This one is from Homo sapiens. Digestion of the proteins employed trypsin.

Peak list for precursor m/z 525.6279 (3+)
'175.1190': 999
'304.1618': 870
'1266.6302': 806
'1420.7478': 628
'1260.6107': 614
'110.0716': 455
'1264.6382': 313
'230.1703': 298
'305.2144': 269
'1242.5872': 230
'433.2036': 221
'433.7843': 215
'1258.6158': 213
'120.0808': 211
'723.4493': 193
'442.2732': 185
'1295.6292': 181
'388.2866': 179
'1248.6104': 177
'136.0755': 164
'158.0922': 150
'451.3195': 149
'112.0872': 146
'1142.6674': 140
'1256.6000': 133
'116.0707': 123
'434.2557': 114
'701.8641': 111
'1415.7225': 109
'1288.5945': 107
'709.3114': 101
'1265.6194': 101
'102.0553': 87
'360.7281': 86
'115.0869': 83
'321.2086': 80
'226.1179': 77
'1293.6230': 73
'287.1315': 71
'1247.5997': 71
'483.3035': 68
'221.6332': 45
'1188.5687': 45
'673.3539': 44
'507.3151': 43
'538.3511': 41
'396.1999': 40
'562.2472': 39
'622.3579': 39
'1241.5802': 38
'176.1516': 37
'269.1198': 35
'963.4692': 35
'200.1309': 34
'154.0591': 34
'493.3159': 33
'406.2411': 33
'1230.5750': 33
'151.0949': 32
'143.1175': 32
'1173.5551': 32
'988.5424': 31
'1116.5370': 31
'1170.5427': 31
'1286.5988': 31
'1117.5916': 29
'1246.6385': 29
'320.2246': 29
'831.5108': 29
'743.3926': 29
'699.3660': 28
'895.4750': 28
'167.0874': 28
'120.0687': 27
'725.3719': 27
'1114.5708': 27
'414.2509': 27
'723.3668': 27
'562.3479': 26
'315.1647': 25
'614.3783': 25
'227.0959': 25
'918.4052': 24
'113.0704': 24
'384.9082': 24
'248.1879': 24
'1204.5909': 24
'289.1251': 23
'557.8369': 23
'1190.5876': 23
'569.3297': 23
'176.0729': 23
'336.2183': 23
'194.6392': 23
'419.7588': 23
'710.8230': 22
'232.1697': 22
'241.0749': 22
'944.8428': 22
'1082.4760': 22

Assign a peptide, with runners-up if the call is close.
[+304.2071]-EK[+304.2071]FEEER
P(correct): 0.99

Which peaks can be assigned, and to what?
102.0553: imm. E; 112.0872: imm. R-17; 120.0808: imm. F; 158.0922: y1-17; 175.1190: y1; 287.1315: y2-17; 304.1618: y2; 305.2144: cleaved tag; 433.2036: y3; 433.7843: b2^2; 434.2557: b1; 507.3151: b3^2; 562.2472: y4; 709.3114: y5; 1142.6674: b4

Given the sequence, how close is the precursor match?
Calc. m/z 525.6272, error +1.4 ppm.

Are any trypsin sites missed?
Missed cleavage count: 1; located after K2.